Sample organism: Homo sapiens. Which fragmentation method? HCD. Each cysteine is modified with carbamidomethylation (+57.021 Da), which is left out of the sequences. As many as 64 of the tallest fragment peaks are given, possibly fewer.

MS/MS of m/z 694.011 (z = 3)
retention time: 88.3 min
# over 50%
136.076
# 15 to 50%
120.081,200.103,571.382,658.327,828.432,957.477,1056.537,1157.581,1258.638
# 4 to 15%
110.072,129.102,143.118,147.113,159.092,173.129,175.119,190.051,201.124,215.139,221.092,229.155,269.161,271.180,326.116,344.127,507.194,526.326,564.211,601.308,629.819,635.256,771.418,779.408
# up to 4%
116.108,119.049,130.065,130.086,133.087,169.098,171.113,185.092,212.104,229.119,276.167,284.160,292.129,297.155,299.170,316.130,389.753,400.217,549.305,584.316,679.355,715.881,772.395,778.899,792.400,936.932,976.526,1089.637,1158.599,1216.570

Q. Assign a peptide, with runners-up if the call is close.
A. CSLYGAAVTTVEGIGSTHTR
Confidence: confident, 99%

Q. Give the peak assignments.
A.
imm. H	110.072
imm. Y	136.076
int AV-28	143.118
int AV	171.113
int SL-28	173.129
y1	175.119
int GAA	200.103
int SL	201.124
int YG	221.092
int VE	229.119
y2	276.167
int YGA	292.129
int GAAV	299.170
y5	601.308
y12(2+)	629.819
y6	658.327
y13(2+)	679.355
y7	771.418
y16(2+)	778.899
y16(2+) 13C	779.408
y8	828.432
y9	957.477
y10	1056.537
y11	1157.581
y12	1258.638

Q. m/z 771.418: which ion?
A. Ion: y7. m/z: 771.418. Corresponds to the last 7 residues (IGSTHTR), charge 1+.

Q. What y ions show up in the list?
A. y1, y2, y5, y6, y7, y8, y9, y10, y11, y12, y13 and y16.